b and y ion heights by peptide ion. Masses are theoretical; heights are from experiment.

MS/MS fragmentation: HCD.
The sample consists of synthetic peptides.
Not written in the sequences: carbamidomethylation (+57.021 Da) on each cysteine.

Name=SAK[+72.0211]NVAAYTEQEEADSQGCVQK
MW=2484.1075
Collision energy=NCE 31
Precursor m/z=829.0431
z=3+
147.113 = 60 y1
159.076 = 14 b2
180.100 = 3 b3++
237.121 = 24 b4++
275.171 = 53 y2
286.656 = 4 b5++
374.240 = 23 y3
473.235 = 68 b4
572.304 = 66 b5
591.292 = 100 y5
643.341 = 47 b6
689.799 = 3 y12++
714.378 = 97 b7
840.373 = 6 b15++
877.441 = 12 b8
921.409 = 13 y8
976.429 = 3 b18++
978.489 = 5 b9
1063.968 = 6 y19++
1107.532 = 5 b10
1164.026 = 17 y20++
1378.590 = 4 y12
1766.771 = 4 b16

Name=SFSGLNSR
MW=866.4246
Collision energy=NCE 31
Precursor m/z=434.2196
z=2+
175.119 = 32 y1
235.108 = 22 b2
262.151 = 3 y2
317.169 = 1 y6++
322.140 = 2 b3
376.194 = 11 y3
379.161 = 1 b4
390.704 = 1 y7++
489.278 = 6 y4
492.245 = 1 b5
546.299 = 21 y5
633.331 = 100 y6
693.320 = 1 b7
780.400 = 1 y7

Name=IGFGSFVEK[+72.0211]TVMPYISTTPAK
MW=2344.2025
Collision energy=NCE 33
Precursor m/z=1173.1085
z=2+
147.113 = 16 y1
171.113 = 5 b2
218.150 = 12 y2
315.203 = 63 y3
318.181 = 3 b3
375.203 = 8 b4
416.250 = 29 y4
462.235 = 8 b5
517.298 = 15 y5
604.323 = 48 y11++
604.330 = 48 y6
609.303 = 6 b6
708.372 = 5 b7
717.414 = 21 y7
837.414 = 5 b8
880.477 = 6 y8
977.530 = 100 y9
1108.571 = 62 y10
1207.639 = 32 y11
1308.687 = 53 y12
1508.803 = 24 y13
1637.845 = 29 y14
1736.914 = 15 y15

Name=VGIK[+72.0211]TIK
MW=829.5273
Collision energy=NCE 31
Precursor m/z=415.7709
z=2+
147.113 = 19 y1
157.097 = 16 b2
260.197 = 8 y2
270.181 = 4 b3
281.184 = 1 y4++
286.176 = 3 b5++
337.726 = 10 y5++
361.245 = 14 y3
366.237 = 3 y6++
470.297 = 1 b4
561.361 = 30 y4
571.345 = 3 b5
674.445 = 20 y5
684.429 = 1 b6
731.466 = 100 y6

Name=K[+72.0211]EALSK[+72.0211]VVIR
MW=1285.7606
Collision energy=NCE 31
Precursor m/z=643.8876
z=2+
288.203 = 17 y2
330.166 = 57 b2
387.271 = 12 y3
401.203 = 55 b3
486.340 = 13 y4
500.290 = 1 b8++
686.456 = 4 y5
773.488 = 32 y6
886.572 = 34 y7
900.504 = 1 b7
957.609 = 100 y8
1086.652 = 17 y9

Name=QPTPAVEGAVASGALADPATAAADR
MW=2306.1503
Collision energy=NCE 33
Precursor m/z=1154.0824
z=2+
175.119 = 8 y1
851.426 = 10 b9
958.459 = 54 y10
1071.543 = 100 y11
1236.622 = 13 b14
1349.706 = 19 b15
1420.743 = 11 b16

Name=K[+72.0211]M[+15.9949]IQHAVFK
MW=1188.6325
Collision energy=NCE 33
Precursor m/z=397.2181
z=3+
147.113 = 100 y1
197.128 = 10 y3++
294.181 = 92 y2
295.154 = 2 b4++
301.176 = 16 y5++
348.159 = 45 b2
363.684 = 70 b5++
393.250 = 28 y3
399.202 = 30 b6++
421.748 = 9 y7++
461.243 = 24 b3
464.287 = 44 y4
495.266 = 4 y8++
589.301 = 30 b4
601.346 = 31 y5
726.360 = 7 b5
729.404 = 20 y6
797.397 = 10 b6

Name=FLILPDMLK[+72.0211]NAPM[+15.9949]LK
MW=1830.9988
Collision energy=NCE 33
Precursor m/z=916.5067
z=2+
147.113 = 2 y1
260.197 = 2 y2
261.160 = 100 b2
374.244 = 34 b3
407.232 = 1 y3
445.244 = 1 y7++
487.328 = 2 b4
504.285 = 26 y4
567.307 = 1 y9++
575.322 = 8 y5
584.381 = 1 b5
673.346 = 7 y11++
689.365 = 11 y6
729.888 = 2 y12++
830.448 = 1 b7
889.481 = 8 y7
1002.565 = 4 y8
1133.606 = 5 y9
1248.633 = 4 y10
1345.685 = 31 y11
1458.770 = 4 y12
1571.854 = 1 y13

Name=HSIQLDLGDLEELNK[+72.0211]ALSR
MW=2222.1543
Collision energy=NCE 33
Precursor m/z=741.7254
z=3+
175.119 = 98 y1
225.098 = 13 b2
262.151 = 39 y2
338.182 = 11 b3
375.235 = 31 y3
404.222 = 13 b7++
446.272 = 48 y4
466.241 = 20 b4
579.325 = 25 b5
646.388 = 32 y5
694.352 = 58 b6
760.431 = 68 y6
807.436 = 27 b7
864.457 = 8 b8
873.515 = 54 y7
979.484 = 100 b9
1002.558 = 51 y8
1092.568 = 15 b10
1131.600 = 41 y9
1244.684 = 8 y10
1350.654 = 19 b12